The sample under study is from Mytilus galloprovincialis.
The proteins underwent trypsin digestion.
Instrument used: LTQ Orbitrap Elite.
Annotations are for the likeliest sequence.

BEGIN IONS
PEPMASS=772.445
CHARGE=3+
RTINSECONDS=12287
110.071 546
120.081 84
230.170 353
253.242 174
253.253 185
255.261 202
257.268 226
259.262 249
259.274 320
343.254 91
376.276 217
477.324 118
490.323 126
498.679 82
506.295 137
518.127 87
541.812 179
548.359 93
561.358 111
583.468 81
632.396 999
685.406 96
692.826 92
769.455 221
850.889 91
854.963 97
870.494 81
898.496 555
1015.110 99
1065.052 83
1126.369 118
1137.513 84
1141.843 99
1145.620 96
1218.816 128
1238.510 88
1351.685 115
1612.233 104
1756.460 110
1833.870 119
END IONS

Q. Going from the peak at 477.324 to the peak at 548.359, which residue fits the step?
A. Between the peaks lies a gap of 71.035, matching alanine (A), for which the residue mass is 71.037.

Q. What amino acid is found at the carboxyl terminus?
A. K = lysine.

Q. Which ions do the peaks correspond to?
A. 376.276 is y1 +K[+229.1629], 477.324 is y2 +T, 548.359 is y3 +A, 343.254 is b1 +[+229.1629]-I, 490.323 is b2 +F, 561.358 is b3 +A, 632.396 is b4 +A, 769.455 is b5 +H, 898.496 is b6 +E, 506.295 is b7++ +L, 541.812 is b8++ +A, 110.071 is imm H, 120.081 is imm F, 230.170 is cleaved tag

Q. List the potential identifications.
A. [+229.1629]-IFAAHELAAIIDAAMATK[+229.1629] (prob. 99%)

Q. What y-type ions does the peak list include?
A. y1, y2 and y3.

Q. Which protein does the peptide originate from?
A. Acyl-coenzyme A oxidase (MGAL_10B014494, A0A8B6F498), residues 128 to 145.

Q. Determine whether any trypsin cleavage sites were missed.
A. It has none.

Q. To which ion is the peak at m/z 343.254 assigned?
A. m/z 343.254: b1, the first residue (I), charge 1+.